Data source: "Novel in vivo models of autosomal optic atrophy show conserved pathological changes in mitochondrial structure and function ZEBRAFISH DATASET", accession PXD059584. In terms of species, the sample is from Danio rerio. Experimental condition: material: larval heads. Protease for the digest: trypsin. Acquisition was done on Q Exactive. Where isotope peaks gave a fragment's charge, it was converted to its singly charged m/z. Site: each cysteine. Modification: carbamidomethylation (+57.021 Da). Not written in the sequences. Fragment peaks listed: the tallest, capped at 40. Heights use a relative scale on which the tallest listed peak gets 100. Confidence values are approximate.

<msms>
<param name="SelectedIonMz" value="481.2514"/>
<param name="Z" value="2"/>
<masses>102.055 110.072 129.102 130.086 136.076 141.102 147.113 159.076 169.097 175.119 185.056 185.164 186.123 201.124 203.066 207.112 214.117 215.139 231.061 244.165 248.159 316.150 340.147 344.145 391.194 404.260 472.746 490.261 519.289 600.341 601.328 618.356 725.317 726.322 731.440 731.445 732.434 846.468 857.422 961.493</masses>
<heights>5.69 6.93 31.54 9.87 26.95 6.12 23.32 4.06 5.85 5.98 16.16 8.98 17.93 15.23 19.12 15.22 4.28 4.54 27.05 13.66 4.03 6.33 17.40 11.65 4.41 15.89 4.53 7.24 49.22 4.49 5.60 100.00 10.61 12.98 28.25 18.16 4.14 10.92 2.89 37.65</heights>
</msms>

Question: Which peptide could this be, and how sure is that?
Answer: DDIVDRTK
Conf.: very high

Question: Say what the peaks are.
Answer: 147.113 (y1) | 248.159 (y2) | 404.260 (y3) | 519.289 (y4) | 618.356 (y5) | 731.440 (y6) | 846.468 (y7) | 231.061 (b2) | 344.145 (b3) | 129.102 (y1-H2O) | 130.086 (y1-NH3) | 600.341 (y5-H2O) | 601.328 (y5-NH3) | 203.066 (a2) | 316.150 (a3) | 961.493 (precursor)

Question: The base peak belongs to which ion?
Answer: The ion y5 gives the peak at m/z 618.356; it corresponds to the last 5 residues (VDRTK), charge 1+.

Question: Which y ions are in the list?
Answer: y1, y2, y3, y4, y5, y6 and y7.